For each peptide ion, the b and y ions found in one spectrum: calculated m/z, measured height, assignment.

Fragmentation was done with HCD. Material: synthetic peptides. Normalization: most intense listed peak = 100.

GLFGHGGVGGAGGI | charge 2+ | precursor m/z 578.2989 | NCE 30
132.1019 100 y1
171.1128 15 b2
189.1234 87 y2
246.1448 43 y3
317.1819 9 y4
431.2249 15 y6
455.7301 14 b11++
484.2408 19 b12++
512.2616 14 b5
569.2831 29 b6
626.3045 18 b7
725.3729 39 b8
782.3944 23 b9
838.4166 11 y11
839.4158 53 b10
910.4530 76 b11
967.4744 74 b12
985.4850 23 y12
1024.4958 81 b13

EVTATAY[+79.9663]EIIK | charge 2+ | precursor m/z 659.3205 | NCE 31
147.1128 14 y1
229.1183 31 b2
260.1969 11 y2
330.1660 9 b3
373.2809 6 y3
401.2031 1 b4
408.6988 1 y6++
459.2226 14 y7++
494.7412 1 y8++
502.3235 8 y4
745.3532 32 y5
816.3903 58 y6
917.4380 100 y7
988.4751 39 y8
1089.5228 55 y9

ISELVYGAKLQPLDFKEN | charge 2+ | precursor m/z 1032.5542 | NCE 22
537.2667 50 y4
862.4305 50 y7
966.5275 100 b17++
1202.6780 50 b11

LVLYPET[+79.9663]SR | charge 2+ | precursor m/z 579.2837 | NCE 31
175.1190 5 y1
213.1598 100 b2
262.1510 23 y2
326.2438 35 b3
335.1338 39 y5++
416.6655 8 y6++
443.1650 2 y3
489.3072 2 b4
572.2076 2 y4
669.2604 89 y5
832.3237 29 y6
945.4077 34 y7
1044.4762 2 y8

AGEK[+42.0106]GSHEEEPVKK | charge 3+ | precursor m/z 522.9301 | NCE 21
129.0659 25 b2
147.1128 17 y1
236.1681 3 y4++
258.1085 17 b3
275.2078 2 y2
300.6894 2 y5++
355.1668 12 b7++
419.6881 14 b8++
428.2140 29 b4
429.7320 3 y7++
471.3289 17 y4
484.2094 11 b9++
485.2354 3 b5
498.2614 10 y8++
541.7775 11 y9++
548.7307 23 b10++
570.2882 100 y10++
597.2571 5 b11++
600.3715 6 y5
646.7913 7 b12++
655.3409 96 y11++
709.3264 2 b7
710.8388 18 b13++
719.8622 73 y12++
729.4141 6 y6
748.3730 81 y13++
858.4567 7 y7
967.4116 2 b9
1096.4541 5 b10
1292.5753 8 b12

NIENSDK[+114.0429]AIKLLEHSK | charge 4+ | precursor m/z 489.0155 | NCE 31
147.1128 24 y1
228.1343 48 b2
234.1448 41 y2
307.1689 6 y5++
363.7109 15 y6++
371.2037 40 y3
427.7584 58 y7++
484.3004 22 y8++
494.9473 19 y12+++
500.2463 45 y4
519.8190 44 y9++
532.9617 23 y13+++
575.9758 11 y14+++
613.3304 76 y5
640.8879 55 y10++
698.4014 43 y11++
726.4145 88 y6
727.4041 29 b12++
741.9174 100 y12++
798.9388 57 y13++
854.5094 59 y7
863.4601 36 y14++
1038.6306 12 y9